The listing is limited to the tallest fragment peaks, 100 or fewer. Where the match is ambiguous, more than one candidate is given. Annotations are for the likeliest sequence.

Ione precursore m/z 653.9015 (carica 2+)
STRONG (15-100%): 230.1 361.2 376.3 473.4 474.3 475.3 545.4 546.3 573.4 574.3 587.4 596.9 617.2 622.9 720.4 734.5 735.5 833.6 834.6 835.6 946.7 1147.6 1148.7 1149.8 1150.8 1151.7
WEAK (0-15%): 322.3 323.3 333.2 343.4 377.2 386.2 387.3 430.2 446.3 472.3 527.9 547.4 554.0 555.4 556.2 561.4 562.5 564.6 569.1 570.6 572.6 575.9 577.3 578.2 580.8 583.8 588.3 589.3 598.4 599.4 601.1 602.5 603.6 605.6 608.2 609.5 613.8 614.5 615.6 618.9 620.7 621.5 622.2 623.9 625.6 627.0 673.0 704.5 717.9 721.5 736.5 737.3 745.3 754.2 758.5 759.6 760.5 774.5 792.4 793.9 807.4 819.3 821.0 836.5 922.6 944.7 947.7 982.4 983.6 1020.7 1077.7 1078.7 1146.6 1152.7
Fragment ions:
| m/z | ion |
|---|---|
| 333.2 | a(1) |
| 361.2 | b(1) |
| 376.3 | y(1) |
| 377.2 | y(1) isotope |
| 446.3 | a(2) |
| 473.4 | y(2) |
| 545.4 | a(3) |
| 555.4 | b(3)-H2O |
| 573.4 | b(3) |
| 574.3 | b(3) isotope |
| 587.4 | y(3) |
| 588.3 | y(3) isotope |
| 720.4 | b(4) |
| 721.5 | b(4) isotope |
| 734.5 | y(4) |
| 735.5 | y(4) isotope |
| 833.6 | y(5) |
| 834.6 | b(5) |
| 835.6 | b(5) isotope |
| 946.7 | y(6) |
| 947.7 | y(6) isotope |
Potential peptides:
1) [TMT6plex]-MLVFNPK[TMT6plex] | 99%
Molecular formula: C56[13C]8H105N11[15N]2O13S; Calculated mass: 1305.7885 Da; Precursor mass error: -0.0 ppm; Explained intensity: 42%; Bond coverage: 6 of 6; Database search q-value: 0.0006; Order not fixed by the main ion series: none

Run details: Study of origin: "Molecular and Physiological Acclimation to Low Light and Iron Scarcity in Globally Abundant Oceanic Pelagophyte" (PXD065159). organism=Pelagomonas calceolata. The study examines how the marine pelagophyte Pelagomonas calceolata acclimates to combined iron and light limitation. Cultures grown at high or low light and iron replete, deplete, or iron-resupplied were sampled at day and night for TMT-labelled proteomics, pooled into five TMT 10-plex sets with internal reference channels and fractionated by high-pH chromatography. Conditions of this sample: strain: CCMP1756; material: cells; medium: Aquil synthetic seawater; mixed conditions: iron replete, deplete and resupply at high and low light, day and night, plus pooled reference; fraction: 4. Digestion of the proteins employed trypsin. Spectra were acquired by CID fragmentation; the instrument was LTQ Orbitrap Velos. MS2 resolution: low (0.5 m/z tolerance).